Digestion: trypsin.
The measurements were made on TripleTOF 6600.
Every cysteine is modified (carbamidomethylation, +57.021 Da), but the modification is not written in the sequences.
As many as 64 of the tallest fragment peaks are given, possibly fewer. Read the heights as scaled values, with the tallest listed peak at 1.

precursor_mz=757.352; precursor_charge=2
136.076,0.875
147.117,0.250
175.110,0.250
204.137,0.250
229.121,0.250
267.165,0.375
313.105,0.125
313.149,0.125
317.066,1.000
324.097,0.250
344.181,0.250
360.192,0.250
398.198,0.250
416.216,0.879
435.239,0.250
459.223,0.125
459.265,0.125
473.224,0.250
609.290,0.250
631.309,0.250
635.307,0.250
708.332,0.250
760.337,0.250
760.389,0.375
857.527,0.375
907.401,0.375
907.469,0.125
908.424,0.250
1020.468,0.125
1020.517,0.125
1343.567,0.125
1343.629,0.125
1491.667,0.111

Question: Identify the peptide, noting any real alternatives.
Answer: GIYCLFEGGTPDGK (prob. 0.99)

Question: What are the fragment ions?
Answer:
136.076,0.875 Imm-Y
147.117,0.250 unassigned
175.110,0.250 unassigned
204.137,0.250 y2
229.121,0.250 unassigned
267.165,0.375 unassigned
313.105,0.125 unassigned
313.149,0.125 unassigned
317.066,1.000 unassigned
324.097,0.250 unassigned
344.181,0.250 unassigned
360.192,0.250 unassigned
398.198,0.250 y4-H2O
416.216,0.879 y4
435.239,0.250 unassigned
459.223,0.125 unassigned
459.265,0.125 unassigned
473.224,0.250 unassigned
609.290,0.250 unassigned
631.309,0.250 y7
635.307,0.250 unassigned
708.332,0.250 unassigned
760.337,0.250 y8
760.389,0.375 unassigned
857.527,0.375 unassigned
907.401,0.375 y9
907.469,0.125 unassigned
908.424,0.250 unassigned
1020.468,0.125 unassigned
1020.517,0.125 y10
1343.567,0.125 y12
1343.629,0.125 unassigned
1491.667,0.111 unassigned

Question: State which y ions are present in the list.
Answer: y2, y4, y7, y8, y9, y10 and y12.

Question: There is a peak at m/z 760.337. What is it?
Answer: m/z 760.337 is labelled y8, which refers to the last 8 residues (EGGTPDGK), charge 1+.